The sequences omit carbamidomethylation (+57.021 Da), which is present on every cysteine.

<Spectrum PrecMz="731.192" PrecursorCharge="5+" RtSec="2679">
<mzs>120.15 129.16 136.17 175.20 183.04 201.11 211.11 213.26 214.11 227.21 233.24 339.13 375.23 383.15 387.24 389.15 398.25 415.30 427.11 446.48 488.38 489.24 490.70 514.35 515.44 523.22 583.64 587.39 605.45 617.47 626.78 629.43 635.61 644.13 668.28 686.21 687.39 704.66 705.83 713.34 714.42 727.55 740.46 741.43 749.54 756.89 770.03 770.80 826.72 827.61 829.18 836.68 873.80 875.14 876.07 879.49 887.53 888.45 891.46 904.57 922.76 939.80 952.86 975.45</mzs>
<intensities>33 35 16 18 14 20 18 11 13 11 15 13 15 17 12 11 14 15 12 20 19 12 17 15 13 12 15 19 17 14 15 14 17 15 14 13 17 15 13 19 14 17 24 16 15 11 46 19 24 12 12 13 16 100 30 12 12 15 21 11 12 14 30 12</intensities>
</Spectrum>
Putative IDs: {"DIREPEFKEEKPEFEPILLRPVDDLELTVR": 0.99}
Modifications: none; Molecular formula: C165H263N41O52; Share of listed intensity explained: 35%; Cleavages seen: 11 of 29; Protein: DNA-directed RNA polymerase subunit alpha (rpoA, P57566); Location: 236-265; Neutral mass: 3650.924 Da; Stretches of unproven order: D1-E4, P5-E6, K8-F14, L18-L25, T28-V29
Peak labels:
875.14,y15++
770.03,y13++
120.15,imm. F
952.86,b15++
740.46,b6+
826.72,y14++
201.11,a2+
488.38,y4+
175.20,y1+
211.11,b2-H2O+
514.35,b4+
375.23,y3+
617.47,y5+
939.80,y16++
887.53,b7+

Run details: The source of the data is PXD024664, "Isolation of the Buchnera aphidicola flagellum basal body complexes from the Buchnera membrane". Derived from Buchnera aphidicola str. APS (Acyrthosiphon pisum). Conditions of this sample: strain: APS (symbiont of Acyrthosiphon pisum); material: Buchnera cells isolated from pea aphids; host: Acyrthosiphon pisum line LSR1, 4th instar. Digestion protease: trypsin. Measurements were performed with Orbitrap Fusion as the instrument. Fragment masses are of low resolution, good to about 0.5 m/z.